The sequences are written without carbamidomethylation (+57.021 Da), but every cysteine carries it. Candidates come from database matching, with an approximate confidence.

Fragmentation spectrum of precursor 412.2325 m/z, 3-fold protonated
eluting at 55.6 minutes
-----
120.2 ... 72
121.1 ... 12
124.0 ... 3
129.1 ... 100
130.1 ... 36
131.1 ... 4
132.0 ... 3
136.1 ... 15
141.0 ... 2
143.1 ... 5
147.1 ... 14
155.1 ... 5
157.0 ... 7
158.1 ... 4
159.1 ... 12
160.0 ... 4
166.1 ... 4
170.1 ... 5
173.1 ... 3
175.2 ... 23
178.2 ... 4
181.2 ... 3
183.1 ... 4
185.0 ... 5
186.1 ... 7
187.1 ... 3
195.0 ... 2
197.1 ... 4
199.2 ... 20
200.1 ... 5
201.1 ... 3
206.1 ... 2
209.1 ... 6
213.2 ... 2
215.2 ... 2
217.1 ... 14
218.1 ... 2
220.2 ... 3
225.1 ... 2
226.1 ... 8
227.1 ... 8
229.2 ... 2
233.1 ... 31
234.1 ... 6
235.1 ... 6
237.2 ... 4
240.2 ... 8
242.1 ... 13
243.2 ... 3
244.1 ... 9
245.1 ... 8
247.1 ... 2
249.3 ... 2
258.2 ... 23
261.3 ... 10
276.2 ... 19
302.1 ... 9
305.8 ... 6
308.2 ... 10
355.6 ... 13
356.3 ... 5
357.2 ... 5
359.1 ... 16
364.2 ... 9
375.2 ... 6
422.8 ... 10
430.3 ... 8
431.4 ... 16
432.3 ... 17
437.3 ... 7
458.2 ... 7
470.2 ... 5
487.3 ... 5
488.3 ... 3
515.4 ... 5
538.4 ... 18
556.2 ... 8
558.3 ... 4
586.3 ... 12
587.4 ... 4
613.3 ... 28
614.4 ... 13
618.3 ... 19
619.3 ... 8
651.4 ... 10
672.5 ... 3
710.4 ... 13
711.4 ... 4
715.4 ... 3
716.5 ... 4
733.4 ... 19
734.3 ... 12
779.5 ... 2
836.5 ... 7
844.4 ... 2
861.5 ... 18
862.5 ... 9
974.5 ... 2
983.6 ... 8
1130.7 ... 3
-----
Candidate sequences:
- FLIKDWGVEK (confident, 99%)
Modifications: none
Calculated mass: 1233.6758 Da
Error: -0.1 ppm
Matched intensity: 42%
Bond coverage: 8 of 9
From protein: assimilatory sulfite reductase (ferredoxin) (MSMEI_4414, I7FQ98)
Protein's organism: Mycolicibacterium smegmatis
Fragment ions: 147.1 is y1, 276.2 is y2, 375.2 is y3, 432.3 is y4, 618.3 is y5, 733.4 is y6, 861.5 is y7, 431.4 is y7 2+, 974.5 is y8, 261.3 is b2, 129.1 is y1-H2O, 258.2 is y2-H2O, 356.3 is b3-H2O, 233.1 is a2, 120.2 is F immonium, 159.1 is W immonium, 619.3 is y5 M+1, 734.3 is y6 M+1, 862.5 is y7 M+1

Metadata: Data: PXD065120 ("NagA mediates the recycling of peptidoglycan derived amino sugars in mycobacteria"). Sample origin: Mycolicibacterium smegmatis. Enzyme used for proteolysis: trypsin. The experiment used Orbitrap Fusion as its mass spectrometer. Fragment m/z values are accurate only to about 0.5.